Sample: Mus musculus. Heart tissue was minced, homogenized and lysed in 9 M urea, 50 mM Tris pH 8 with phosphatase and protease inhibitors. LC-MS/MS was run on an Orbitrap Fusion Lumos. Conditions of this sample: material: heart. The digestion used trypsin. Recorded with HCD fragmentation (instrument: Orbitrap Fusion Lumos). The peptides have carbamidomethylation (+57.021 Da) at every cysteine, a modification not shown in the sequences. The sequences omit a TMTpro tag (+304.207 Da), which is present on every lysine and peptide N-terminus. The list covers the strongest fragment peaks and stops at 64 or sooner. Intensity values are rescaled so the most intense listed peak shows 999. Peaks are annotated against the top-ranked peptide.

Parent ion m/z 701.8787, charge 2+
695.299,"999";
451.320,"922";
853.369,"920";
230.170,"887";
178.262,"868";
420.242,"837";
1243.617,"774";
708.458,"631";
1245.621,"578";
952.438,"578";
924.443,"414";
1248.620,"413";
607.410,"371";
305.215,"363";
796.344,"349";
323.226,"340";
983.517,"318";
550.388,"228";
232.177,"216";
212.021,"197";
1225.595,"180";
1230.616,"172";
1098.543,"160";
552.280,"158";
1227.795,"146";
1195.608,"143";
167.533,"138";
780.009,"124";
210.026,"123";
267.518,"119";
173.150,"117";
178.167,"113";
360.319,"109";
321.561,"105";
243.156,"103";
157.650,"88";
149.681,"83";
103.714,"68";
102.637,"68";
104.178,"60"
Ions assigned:
mz,ion
305.22,intact tag
420.24,b_1
451.32,y_1
550.39,y_2
552.28,a_2
607.41,y_3
695.30,b_3
708.46,y_4
796.34,b_4
853.37,b_5
924.44,a_6
952.44,b_6
983.52,y_6
Call: DCDTGVK (prob. 0.99)
PTMs: only the fixed ones
Formula: C46[13C]14H101N11[15N]4O20S
Mass error: +0.7 ppm
Backbone bonds with an ion: 5 of 6
Protein match: Collagen alpha-2(IV) chain (Col4a2, P08122)
Residues: 655-661
Organism: Mus musculus
Measured neutral mass: 1401.743 Da
Residues whose order the peaks leave open: C2-D3